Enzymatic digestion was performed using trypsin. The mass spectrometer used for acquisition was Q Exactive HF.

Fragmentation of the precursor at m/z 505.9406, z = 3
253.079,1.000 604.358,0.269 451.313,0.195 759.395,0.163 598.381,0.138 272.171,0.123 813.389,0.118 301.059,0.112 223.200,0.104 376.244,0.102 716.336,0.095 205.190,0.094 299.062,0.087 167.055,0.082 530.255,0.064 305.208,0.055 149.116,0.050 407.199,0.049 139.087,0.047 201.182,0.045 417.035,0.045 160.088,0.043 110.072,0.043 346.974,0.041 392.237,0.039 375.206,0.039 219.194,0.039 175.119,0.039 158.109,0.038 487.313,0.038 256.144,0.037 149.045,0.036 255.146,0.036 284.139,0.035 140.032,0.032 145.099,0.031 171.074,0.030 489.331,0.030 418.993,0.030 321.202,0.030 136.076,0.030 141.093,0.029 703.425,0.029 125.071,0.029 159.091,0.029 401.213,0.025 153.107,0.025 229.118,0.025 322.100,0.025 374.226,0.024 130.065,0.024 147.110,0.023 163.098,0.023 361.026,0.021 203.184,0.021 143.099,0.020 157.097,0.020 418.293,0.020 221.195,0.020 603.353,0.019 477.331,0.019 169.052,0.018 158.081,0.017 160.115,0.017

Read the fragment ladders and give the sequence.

Taking the precursor at m/z 505.9406 with its charge of 3+, we get a neutral mass of 1514.800 Da.

For the y series, read from the C-terminus and start from water plus a proton (19.018):
y1 175.119: +156.101 = R
y2 272.171: +97.052 = P
y3 401.213: +129.042 = E
y4 530.255: +129.042 = E
y5 716.336: +186.081 = W
y6 813.389: +97.053 = P
Subtract the last y ion from the whole peptide (MH+): 702.42 = residues not identified by this step

From a start of one proton (1.007), the b ions read from the N-terminal end:
b1 376.244: +375.237 = A with the terminal +304.21
b2 489.331: +113.087 = L/I
b3 604.358: +115.027 = D
b4 703.425: +99.067 = V

Match: (itraq8)-ALDVPWEEPR, calculated mass 1514.804 Da. The steps do not tell L from I, so the letters chosen there are not shown by the ladders.

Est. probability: 0.99
Labelled peaks:
175.119: y1
272.171: y2
401.213: y3
530.255: y4
716.336: y5
813.389: y6
407.199: y6 2+
376.244: b1
489.331: b2
604.358: b3
703.425: b4
255.146: y2-NH3
159.091: W immonium